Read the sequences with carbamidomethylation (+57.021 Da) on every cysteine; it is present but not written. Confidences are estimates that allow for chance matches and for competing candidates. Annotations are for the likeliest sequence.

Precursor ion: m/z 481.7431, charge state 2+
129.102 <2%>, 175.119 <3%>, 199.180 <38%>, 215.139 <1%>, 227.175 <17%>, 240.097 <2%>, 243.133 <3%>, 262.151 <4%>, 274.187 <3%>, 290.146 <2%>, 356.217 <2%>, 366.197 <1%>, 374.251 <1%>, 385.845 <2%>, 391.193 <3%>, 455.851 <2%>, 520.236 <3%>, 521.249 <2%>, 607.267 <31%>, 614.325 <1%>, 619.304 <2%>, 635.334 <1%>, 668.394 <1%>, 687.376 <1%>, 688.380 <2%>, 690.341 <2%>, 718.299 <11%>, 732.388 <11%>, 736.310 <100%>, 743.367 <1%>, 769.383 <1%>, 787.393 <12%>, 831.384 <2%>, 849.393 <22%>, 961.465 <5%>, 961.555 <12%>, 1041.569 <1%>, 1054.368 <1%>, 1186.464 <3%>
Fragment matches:
- 736.310: y_6+
- 199.180: a_2+
- 607.267: y_5+
- 849.393: y_7+
- 227.175: b_2+
- 718.299: y_6-H2O+
- 262.151: y_2+
- 391.193: y_3+
- 520.236: y_4+
- 243.133: internal LE
- 175.119: y_1+
- 356.217: b_3+
- 831.384: y_7-H2O+
- 215.139: internal LE-CO
Candidate: LLESEESR
Chance of being right: 99%
Explained intensity: 76%
Bonds covered: 7 of 7
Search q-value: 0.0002
Observed mass: 961.472 Da
Stretches of unproven order: none

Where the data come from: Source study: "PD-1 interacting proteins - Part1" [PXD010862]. Sample: Mus musculus. Conditions of this sample: material: CD4+ effector T cells; extract: Strep-Tactin affinity purification of PD-1 complexes. Proteins were cut into peptides with trypsin. Measurements were performed with Orbitrap Fusion Lumos as the instrument. Multiply charged fragments may be listed at their singly charged m/z, since the data were charge-deconvoluted.